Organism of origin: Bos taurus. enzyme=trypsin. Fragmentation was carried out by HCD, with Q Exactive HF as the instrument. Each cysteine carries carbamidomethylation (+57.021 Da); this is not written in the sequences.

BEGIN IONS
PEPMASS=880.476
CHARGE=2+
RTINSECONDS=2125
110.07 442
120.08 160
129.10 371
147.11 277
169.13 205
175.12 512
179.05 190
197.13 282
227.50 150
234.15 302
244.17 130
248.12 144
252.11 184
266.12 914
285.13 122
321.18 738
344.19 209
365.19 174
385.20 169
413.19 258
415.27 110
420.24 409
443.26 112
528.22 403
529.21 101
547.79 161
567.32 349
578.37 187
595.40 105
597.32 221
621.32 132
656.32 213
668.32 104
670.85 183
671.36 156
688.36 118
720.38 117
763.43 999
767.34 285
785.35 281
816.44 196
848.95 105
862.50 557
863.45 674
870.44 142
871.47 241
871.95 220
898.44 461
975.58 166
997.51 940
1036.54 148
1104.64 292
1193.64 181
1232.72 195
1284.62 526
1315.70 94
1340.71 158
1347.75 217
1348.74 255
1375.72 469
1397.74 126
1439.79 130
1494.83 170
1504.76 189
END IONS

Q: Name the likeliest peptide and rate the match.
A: AGHFDKEIVPVFVSSK
Probability: 99%
Other possibilities: none in contention

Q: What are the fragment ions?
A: 147.11 (y1); 234.15 (y2); 321.18 (y3); 420.24 (y4); 567.32 (y5); 763.43 (y7); 862.50 (y8); 975.58 (y9); 1104.64 (y10); 1232.72 (y11); 1347.75 (y12); 1494.83 (y13); 816.44 (y14²⁺); 266.12 (b3); 413.19 (b4); 528.22 (b5); 656.32 (b6); 785.35 (b7); 898.44 (b8); 997.51 (b9); 547.79 (b10²⁺); 1193.64 (b11); 597.32 (b11²⁺); 1340.71 (b12); 670.85 (b12²⁺); 1439.79 (b13); 720.38 (b13²⁺); 129.10 (y1-H2O); 248.12 (b3-H2O); 767.34 (b7-H2O); 385.20 (a4); 870.44 (a8); 871.47 (prec-H2O²⁺); 871.95 (prec-NH3²⁺); 169.13 (int. VP-CO); 197.13 (int. VP); 344.19 (int. PVF); 443.26 (int. VPVF); 110.07 (imm H); 120.08 (imm F)

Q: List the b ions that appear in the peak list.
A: b3, b4, b5, b6, b7, b8, b9, b10, b11, b12 and b13.

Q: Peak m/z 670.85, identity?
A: The peak at m/z 670.85 comes from b12²⁺, that is, the first 12 residues (AGHFDKEIVPVF), charge 2+.

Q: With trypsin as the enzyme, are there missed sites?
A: The number of missed sites is 1: after K6.